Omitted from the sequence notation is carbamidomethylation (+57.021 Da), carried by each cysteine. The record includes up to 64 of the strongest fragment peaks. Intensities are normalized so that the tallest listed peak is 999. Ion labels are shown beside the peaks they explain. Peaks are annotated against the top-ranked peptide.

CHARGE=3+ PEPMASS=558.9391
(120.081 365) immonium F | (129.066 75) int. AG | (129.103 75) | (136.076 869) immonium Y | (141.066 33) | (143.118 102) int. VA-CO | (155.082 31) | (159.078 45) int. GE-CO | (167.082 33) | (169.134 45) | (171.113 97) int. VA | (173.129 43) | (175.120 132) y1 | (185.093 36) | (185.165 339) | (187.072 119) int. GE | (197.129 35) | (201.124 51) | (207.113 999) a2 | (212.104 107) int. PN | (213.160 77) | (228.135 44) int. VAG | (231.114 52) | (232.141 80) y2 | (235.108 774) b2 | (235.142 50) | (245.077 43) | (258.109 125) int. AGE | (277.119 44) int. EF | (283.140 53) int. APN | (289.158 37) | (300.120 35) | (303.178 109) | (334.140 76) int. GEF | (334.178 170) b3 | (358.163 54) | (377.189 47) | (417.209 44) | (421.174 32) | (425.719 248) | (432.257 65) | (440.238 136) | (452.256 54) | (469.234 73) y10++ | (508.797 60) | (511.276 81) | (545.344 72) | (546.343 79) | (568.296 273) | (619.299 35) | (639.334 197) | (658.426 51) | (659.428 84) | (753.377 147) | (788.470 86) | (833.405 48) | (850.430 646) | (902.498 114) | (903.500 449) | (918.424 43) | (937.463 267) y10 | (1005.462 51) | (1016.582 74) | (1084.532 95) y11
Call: AYVAGEFAPNAGAHSGR
Conf.: 0.90
Next best: none found
Modified residues: none
Chemical formula: C73H107N23O23
Monoisotopic mass: 1673.7910 Da
Mass error: +2.7 ppm
Intensity explained: 52%
Bond coverage: 6 of 16
Order taken from the database: A1-Y2, A4-E6, A8-S15
Further peaks fit a co-eluting peptide: VIDELIKER, 2+, precursor 557.83. Ions: b2 = 213.160, y3 = 432.257, y4 = 545.344, y5 = 658.426, y7 = 902.498

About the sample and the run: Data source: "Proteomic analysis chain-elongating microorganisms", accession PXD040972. A chain-elongating enrichment culture dominated by Clostridium kluyveri was grown in batch bioreactors with ethanol as the only substrate (or with added acetate or butyrate) to test whether the catabolic stoichiometry shifts, for example to direct ethanol-to-hexanoate conversion. Whole-cell shotgun proteomics compared biomass from the inoculum with samples taken at the start of later metabolic phases of the ethanol-only batch, each injected in technical replicate. Experimental condition: organism: Clostridium kluyveri-dominated enrichment culture; material: cell pellet; medium: mineral medium. Cleaved with trypsin. Recorded with HCD fragmentation (instrument: Q Exactive).